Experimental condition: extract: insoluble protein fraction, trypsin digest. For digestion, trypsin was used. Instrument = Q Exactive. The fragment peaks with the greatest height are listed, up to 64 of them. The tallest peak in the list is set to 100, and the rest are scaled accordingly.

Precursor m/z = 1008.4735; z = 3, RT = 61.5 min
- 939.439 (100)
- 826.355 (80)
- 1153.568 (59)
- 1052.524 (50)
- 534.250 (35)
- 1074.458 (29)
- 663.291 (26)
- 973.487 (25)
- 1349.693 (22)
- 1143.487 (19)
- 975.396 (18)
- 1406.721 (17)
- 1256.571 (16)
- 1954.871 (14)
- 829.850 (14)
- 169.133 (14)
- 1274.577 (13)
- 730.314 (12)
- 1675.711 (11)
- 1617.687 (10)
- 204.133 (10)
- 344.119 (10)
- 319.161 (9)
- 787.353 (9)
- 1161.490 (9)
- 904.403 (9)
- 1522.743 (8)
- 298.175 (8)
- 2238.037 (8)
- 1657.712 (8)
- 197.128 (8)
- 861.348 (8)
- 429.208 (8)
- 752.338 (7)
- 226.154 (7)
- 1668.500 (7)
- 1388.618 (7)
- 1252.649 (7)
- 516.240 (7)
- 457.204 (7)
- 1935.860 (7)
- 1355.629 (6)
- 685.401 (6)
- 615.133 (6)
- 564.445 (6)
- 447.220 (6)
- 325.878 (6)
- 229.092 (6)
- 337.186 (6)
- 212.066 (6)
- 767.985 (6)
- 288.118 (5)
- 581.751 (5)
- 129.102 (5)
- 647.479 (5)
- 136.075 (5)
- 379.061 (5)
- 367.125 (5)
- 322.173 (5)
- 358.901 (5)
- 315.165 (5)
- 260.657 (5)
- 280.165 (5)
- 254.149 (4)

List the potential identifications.
TGEFGTHMNVSINNDGPVTIIYESQDGK (confidence 0.99)

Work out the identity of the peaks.
129.10 = y1-H2O, 136.08 = imm(Y), 169.13 = internal PV-CO, 197.13 = internal PV, 204.13 = y2, 229.09 = internal NN, 254.15 = internal GPV, 280.17 = internal PVT-H2O, 288.12 = b3, 298.18 = internal PVT, 315.17 = internal SIN, 319.16 = y3, 344.12 = internal NND, 429.21 = y4-H2O, 447.22 = y4, 457.20 = internal INND, 516.24 = y5-H2O, 534.25 = y5, 663.29 = y6, 730.31 = b7, 826.36 = y7, 861.35 = b8, 939.44 = y8, 975.40 = b9, 1052.52 = y9, 1074.46 = b10, 1143.49 = b11-H2O, 1153.57 = y10, 1161.49 = b11, 1252.65 = y11, 1256.57 = b12-H2O, 1274.58 = b12, 1349.69 = y12, 1388.62 = b13, 1406.72 = y13, 1617.69 = b15, 1954.87 = b19-NH3

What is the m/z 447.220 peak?
The peak at m/z 447.220 comes from y4, that is, the last 4 residues (QDGK), charge 1+.